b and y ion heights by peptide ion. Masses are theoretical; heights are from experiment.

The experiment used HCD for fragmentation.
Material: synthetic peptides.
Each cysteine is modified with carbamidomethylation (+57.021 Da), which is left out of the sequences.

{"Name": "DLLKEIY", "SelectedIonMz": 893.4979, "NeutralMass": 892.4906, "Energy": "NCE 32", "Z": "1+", "mzs": [182.08, 229.12, 295.17, 342.20, 424.21, 470.30, 552.30, 599.34, 665.39, 712.42], "intensities": [50, 629, 40, 300, 30, 140, 300, 999, 60, 350], "label": ["y1", "b2", "y2", "b3", "y3", "b4", "y4", "b5", "y5", "b6"]}

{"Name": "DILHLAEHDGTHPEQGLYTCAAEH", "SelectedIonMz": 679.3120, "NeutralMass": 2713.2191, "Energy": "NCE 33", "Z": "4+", "mzs": [156.08, 229.12, 285.12, 294.12, 342.20, 344.64, 356.16, 426.17, 427.19, 465.25, 479.26, 522.58, 522.76, 551.27, 565.27, 584.28, 587.22, 592.35, 601.79, 621.97, 663.38, 670.32, 676.33, 688.27, 783.37, 791.68, 792.43, 835.86, 847.40, 851.34, 875.91, 893.38, 929.48, 932.45, 964.42, 1013.98, 1021.44, 1044.51, 1061.95, 1149.50, 1202.58], "intensities": [999, 190, 200, 40, 20, 60, 160, 40, 200, 30, 170, 50, 30, 20, 50, 220, 200, 90, 20, 10, 50, 110, 10, 270, 70, 20, 60, 10, 40, 120, 260, 20, 20, 130, 10, 30, 40, 30, 10, 10, 20], "label": ["y1", "b2", "y2", "y5^2+", "b3", "y6^2+", "y3", "y7^2+", "y4", "b8^2+", "b4", "b14^3+", "b9^2+", "b10^2+", "b15^3+", "b16^3+", "y5", "b5", "b11^2+", "b17^3+", "b6", "b12^2+", "b18^3+", "y6", "b14^2+", "y21^3+", "b7", "y15^2+", "b15^2+", "y7", "b16^2+", "y16^2+", "b8", "b17^2+", "y8", "b18^2+", "y9", "b9", "y19^2+", "y10", "b11"]}

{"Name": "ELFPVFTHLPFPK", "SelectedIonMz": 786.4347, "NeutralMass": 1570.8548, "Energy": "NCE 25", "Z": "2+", "mzs": [243.13, 244.17, 390.20, 391.23, 487.26, 488.29, 493.78, 543.31, 586.32, 591.84, 601.37, 665.37, 721.91, 733.39, 738.43, 839.48, 971.50, 986.55, 1084.58, 1085.61, 1182.67, 1328.70, 1329.74], "intensities": [340, 150, 80, 20, 10, 130, 20, 10, 20, 999, 40, 490, 20, 10, 40, 80, 20, 100, 50, 50, 390, 40, 60], "label": ["b2", "y2", "b3", "y3", "b4", "y4", "y8^2+", "y9^2+", "b5", "y10^2+", "y5", "y11^2+", "y12^2+", "b6", "y6", "y7", "b8", "y8", "b9", "y9", "y10", "b11", "y11"]}